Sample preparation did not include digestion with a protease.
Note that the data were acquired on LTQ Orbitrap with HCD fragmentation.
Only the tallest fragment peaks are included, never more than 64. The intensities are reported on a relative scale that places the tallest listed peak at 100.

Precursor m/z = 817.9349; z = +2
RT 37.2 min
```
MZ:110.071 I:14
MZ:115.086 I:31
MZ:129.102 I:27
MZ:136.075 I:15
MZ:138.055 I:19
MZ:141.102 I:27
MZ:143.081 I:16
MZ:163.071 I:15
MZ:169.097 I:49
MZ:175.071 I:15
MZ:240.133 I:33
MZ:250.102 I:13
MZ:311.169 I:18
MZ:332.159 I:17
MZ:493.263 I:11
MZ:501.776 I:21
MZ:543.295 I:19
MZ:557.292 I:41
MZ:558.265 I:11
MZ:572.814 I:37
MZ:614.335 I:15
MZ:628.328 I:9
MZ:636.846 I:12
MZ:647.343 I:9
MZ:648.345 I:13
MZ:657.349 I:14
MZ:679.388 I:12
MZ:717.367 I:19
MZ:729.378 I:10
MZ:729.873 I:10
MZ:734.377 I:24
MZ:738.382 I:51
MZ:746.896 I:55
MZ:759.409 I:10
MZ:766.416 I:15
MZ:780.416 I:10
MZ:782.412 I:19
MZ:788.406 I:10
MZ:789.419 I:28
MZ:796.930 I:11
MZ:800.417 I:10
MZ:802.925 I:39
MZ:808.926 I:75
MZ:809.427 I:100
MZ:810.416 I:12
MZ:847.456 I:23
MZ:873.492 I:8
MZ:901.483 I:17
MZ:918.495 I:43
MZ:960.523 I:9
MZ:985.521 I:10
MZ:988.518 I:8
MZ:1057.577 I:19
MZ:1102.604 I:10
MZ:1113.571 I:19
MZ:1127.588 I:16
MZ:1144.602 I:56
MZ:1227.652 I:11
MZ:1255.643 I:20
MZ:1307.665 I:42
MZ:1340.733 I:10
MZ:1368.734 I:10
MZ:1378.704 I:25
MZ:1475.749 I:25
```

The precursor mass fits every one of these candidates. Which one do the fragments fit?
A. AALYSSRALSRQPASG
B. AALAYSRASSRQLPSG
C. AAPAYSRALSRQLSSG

AAPAYSRALSRQLSSG, labeled C.

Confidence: 0.99
Identified fragments: a2 (115.086), imm Y (136.075), internal AP-CO (141.102), b2 (143.081), y2 (163.071), internal AP (169.097), internal SS (175.071), b3 (240.133), y3 (250.102), b4 (311.169), internal PAY (332.159), b11++ (572.814), b12-NH3++ (628.328), b12++ (636.846), y6 (647.343), b7 (717.367), y7 (734.377), y14-NH3++ (738.382), y14++ (746.896), b15++ (780.416), y15++ (782.412), b8 (788.406), p-H2O++ (808.926), p-NH3++ (809.427), y8 (847.456), a9 (873.492), b9 (901.483), y9 (918.495), a10 (960.523), b10 (988.518), y10-NH3 (1057.577), b11-NH3 (1127.588), b11 (1144.602), b12-NH3 (1255.643), y12-NH3 (1307.665), b13-NH3 (1368.734), y13-NH3 (1378.704), y14-NH3 (1475.749)